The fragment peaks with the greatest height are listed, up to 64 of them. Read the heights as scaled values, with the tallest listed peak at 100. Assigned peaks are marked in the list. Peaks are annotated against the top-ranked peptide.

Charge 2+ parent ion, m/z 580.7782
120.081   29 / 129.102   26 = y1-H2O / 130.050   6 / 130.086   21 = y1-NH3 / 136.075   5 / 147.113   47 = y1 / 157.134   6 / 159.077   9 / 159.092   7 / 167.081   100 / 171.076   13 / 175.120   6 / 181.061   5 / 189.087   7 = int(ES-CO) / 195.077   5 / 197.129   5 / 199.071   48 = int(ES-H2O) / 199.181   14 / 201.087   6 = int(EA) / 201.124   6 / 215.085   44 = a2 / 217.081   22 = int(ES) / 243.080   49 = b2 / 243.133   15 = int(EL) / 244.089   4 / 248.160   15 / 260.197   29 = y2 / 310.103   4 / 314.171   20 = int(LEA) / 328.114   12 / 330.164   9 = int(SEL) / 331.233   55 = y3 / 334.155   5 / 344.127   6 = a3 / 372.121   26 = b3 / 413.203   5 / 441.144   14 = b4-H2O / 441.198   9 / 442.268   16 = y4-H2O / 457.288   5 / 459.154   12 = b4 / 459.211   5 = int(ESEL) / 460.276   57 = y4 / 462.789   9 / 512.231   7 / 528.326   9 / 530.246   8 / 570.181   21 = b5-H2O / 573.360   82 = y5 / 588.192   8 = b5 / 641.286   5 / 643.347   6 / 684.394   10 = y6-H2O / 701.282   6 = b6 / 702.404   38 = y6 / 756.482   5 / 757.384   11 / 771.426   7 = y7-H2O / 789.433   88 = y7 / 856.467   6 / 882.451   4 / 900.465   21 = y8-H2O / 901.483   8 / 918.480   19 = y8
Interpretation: [-17.0265]-QMESELEALK
Confidence: confident
Formula: C49H81N11O19S; Theoretical neutral mass: 1159.5431 Da; Mass error: -1.1 ppm; Matched intensity: 70%; Protein match: Serine/threonine-protein kinase MRCK beta (CDC42BPB, Q9Y5S2); Organism: Homo sapiens; Order taken from the database: Q1-M2

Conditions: The sample was taken from Homo sapiens. For digestion, trypsin was used. The spectra were recorded with HCD fragmentation.